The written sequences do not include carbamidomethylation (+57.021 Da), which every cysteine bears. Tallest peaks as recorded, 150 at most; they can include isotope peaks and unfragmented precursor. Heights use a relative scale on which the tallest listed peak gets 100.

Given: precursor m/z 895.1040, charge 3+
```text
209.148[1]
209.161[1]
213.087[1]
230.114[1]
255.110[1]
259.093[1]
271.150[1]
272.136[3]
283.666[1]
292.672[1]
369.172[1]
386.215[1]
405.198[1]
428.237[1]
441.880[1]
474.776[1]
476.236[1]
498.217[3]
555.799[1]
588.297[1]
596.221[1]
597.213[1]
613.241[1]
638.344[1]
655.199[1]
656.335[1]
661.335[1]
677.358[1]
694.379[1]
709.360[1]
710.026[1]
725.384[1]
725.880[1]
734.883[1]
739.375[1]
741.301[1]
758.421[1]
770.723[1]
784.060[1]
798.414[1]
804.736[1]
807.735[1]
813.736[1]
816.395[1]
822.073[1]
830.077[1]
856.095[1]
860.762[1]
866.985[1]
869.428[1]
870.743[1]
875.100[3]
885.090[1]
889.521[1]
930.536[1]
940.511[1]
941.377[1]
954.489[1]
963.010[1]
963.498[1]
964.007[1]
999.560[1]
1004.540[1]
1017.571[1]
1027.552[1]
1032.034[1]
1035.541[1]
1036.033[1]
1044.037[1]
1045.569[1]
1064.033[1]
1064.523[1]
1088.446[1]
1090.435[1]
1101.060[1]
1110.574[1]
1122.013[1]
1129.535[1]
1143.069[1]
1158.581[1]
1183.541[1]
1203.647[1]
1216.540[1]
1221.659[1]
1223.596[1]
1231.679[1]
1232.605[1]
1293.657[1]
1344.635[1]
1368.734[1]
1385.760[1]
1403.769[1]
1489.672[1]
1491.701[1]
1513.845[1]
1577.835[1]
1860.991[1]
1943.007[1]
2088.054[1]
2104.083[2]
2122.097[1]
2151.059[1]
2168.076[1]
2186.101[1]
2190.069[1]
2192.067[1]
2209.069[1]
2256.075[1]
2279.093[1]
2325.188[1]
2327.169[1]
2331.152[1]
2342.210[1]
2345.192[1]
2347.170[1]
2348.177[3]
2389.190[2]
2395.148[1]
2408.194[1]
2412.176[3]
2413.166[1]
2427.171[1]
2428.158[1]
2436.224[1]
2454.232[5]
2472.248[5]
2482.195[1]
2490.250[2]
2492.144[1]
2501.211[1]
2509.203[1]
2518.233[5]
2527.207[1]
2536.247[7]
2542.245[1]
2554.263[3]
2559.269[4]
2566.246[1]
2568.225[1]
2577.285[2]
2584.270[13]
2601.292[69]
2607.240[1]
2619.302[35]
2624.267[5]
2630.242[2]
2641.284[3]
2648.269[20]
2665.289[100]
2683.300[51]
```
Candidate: no confident match

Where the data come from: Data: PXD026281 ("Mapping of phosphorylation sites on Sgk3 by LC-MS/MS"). The biological material was derived from Homo sapiens. The sample: strain: HEK 293T cells (expression host); material: purified recombinant Sgk3 protein; extract: GluC digest. Peptides were generated by digestion with Glu-C. The data come from Q Exactive. The software merged each recognised isotope cluster into one peak at charge 1.